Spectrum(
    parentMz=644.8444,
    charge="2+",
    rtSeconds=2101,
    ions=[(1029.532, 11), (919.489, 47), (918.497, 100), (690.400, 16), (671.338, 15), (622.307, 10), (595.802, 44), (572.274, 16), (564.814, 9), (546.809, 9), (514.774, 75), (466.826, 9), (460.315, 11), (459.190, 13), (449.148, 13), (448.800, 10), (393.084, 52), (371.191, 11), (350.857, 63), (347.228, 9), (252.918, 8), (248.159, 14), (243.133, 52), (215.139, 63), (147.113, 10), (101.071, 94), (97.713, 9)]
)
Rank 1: LEQPMTEIVTK, 0.99
PTMs: none
Elemental formula: C56H97N13O19S
Precursor mass error: -0.1 ppm
Measured neutral mass: 1287.674 Da
Residues the ladder does not order: L1-E2, P4-M5, T6-E7
Peak assignments:
918.497,y(8)
101.071,immonium Q
514.774,y(9)-H2O^2
215.139,a(2)
243.133,b(2)
572.274,PMTEI internal
690.400,y(6)
671.338,PMTEIV internal
248.159,y(2)
459.190,PMTE internal
1029.532,y(9)-NH3
371.191,b(3)
460.315,y(4)
147.113,y(1)
347.228,y(3)

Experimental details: The sample analysed here came from Xenopus laevis. Peptides were generated by digestion with trypsin. Instrument = Q Exactive Plus.